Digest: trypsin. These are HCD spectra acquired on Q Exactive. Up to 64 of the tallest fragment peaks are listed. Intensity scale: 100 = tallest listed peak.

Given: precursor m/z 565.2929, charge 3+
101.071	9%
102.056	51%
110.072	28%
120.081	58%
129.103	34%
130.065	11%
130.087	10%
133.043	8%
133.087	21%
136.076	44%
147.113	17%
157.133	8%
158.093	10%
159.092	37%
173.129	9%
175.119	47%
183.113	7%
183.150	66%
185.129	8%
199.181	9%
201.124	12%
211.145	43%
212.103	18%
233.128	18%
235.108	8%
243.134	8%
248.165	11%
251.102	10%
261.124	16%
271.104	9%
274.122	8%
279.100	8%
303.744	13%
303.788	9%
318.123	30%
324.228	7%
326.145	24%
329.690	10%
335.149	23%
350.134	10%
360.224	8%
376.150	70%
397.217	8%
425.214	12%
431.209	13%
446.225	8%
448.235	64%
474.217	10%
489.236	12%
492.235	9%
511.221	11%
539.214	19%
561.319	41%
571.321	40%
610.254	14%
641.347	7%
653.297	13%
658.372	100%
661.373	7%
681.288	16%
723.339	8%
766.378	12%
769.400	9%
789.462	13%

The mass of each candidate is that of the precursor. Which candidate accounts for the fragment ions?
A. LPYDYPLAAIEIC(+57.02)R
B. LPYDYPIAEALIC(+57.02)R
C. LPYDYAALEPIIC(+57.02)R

C, i.e. LPYDYAALEPIIC(+57.02)R. How many b and y ions match? 5 for A, 6 for B and 9 for C.

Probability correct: 0.99
Peak annotations: 102.06 (imm(E)) | 133.04 (imm(C(cam))) | 136.08 (imm(Y)) | 157.13 (int. AL-CO) | 158.09 (y1-NH3) | 175.12 (y1) | 183.15 (a2) | 185.13 (int. AL) | 211.15 (b2) | 233.13 (int. PY-CO) | 235.11 (int. YA) | 243.13 (int. LE) | 251.10 (int. YD-CO) | 261.12 (int. PY) | 274.12 (int. IC(+57.02)) | 279.10 (int. YD) | 318.12 (y2-NH3) | 324.23 (int. PII) | 329.69 (y5++) | 335.15 (y2) | 350.13 (int. DYA) | 376.15 (int. PYD) | 431.21 (y3-NH3) | 448.24 (y3) | 489.24 (b4) | 539.21 (int. PYDY) | 561.32 (y4) | 610.25 (int. PYDYA) | 641.35 (y5-NH3) | 658.37 (y5) | 681.29 (int. PYDYAA) | 723.34 (b6) | 769.40 (y6-H2O)